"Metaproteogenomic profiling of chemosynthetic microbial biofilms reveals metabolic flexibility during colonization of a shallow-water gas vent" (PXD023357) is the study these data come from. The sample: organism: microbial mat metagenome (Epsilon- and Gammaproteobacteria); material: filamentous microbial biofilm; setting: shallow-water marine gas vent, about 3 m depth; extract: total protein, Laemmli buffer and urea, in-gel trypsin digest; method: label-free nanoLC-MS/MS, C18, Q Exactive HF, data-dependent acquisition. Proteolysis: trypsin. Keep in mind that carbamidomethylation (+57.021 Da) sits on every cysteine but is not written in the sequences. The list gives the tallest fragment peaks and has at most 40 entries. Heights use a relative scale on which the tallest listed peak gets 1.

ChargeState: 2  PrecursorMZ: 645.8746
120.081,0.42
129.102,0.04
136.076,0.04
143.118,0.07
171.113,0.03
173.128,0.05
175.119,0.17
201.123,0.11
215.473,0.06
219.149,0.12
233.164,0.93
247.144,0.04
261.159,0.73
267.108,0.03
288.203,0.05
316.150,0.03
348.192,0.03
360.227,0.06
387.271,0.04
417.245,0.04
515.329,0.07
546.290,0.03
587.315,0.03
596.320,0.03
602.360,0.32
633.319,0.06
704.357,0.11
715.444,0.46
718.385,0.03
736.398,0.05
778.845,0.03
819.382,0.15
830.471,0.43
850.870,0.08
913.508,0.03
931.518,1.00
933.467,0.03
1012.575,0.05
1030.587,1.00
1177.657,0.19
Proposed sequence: no peptide assigned